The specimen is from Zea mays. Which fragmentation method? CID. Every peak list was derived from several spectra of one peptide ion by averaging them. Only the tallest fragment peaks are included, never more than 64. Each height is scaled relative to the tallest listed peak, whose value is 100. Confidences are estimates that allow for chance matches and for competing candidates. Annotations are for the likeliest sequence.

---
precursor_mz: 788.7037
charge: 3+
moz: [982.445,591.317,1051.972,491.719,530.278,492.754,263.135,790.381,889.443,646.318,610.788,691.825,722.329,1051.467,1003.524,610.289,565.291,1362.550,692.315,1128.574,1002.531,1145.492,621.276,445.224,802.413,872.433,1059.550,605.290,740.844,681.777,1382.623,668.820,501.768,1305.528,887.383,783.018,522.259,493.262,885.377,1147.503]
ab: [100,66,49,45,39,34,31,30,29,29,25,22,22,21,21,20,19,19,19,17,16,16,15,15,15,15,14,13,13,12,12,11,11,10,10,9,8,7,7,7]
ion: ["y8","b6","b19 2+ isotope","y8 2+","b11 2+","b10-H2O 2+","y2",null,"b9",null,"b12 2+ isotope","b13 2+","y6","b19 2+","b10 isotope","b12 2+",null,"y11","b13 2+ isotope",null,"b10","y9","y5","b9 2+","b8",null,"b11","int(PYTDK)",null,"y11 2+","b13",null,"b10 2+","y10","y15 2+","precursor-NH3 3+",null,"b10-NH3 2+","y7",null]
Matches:
* HLAPTAPNSLGC[Carbamidomethyl]YPYTDKDPF, probability 99%
Modifications: carbamidomethylation on C12
Calculated monoisotopic mass: 2363.0892 Da
Matched intensity: 83%
Bond coverage: 11 of 20
Order taken from the database: H1-A6, P7-N8, D17-D19, P20-F21